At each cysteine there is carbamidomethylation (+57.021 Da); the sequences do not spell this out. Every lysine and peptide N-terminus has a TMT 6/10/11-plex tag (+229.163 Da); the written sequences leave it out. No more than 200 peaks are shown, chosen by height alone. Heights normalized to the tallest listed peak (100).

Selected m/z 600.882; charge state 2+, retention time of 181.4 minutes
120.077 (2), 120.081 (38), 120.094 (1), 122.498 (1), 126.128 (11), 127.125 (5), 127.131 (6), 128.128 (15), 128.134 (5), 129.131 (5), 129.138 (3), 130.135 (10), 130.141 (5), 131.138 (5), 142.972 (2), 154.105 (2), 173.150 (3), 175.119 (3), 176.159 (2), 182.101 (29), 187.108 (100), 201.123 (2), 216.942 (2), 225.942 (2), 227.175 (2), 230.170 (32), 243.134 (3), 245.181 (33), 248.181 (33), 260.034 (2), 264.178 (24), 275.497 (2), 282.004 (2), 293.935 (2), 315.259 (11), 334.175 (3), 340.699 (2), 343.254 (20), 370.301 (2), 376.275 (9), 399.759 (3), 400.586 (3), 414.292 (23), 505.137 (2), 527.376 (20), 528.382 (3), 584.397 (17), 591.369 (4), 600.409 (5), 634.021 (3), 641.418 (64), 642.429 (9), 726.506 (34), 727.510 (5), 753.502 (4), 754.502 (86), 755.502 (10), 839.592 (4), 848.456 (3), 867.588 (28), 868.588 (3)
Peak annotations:
mz,ion
187.108,y2
754.502,b6
641.418,b5
120.081,imm F
726.506,a6
230.170,cleaved tag
867.588,b7
414.292,b2
527.376,b3
343.254,b1
584.397,b4
128.128,reporter
126.128,reporter
315.259,a1
755.502,b6 isotope
130.135,reporter
127.131,reporter
127.125,reporter
131.138,reporter
128.134,reporter
130.141,reporter
129.131,reporter
727.510,a6 isotope
839.592,a7
129.138,reporter
334.175,y3
868.588,b7 isotope
528.382,b3 isotope
227.175,int. LL
Best hit: IALGGLLFPA
Reliability: confident
Mods: only the fixed ones
Molecular formula: C56[13C]4H98N11[15N]O13
Monoisotopic mass: 1199.7481 Da
Share of listed intensity explained: 74%
Cleavages seen: 8 of 9
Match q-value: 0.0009
Protein match: Sex hormone-binding globulin (SHBG, P04278)
Specificity: one end was not made by the enzyme
Residues the ladder does not order: P9-A10

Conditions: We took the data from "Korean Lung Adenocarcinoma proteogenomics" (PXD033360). The sample originates from Homo sapiens. The sample: material: lung tissue; clinical group: never-smoker lung adenocarcinoma without EGFR or ALK alteration; extract: tryptic peptides, high-pH reversed-phase fraction, global proteome; fraction: 9. Cleaved with trypsin. The instrument was Q Exactive, and the fragmentation method was HCD.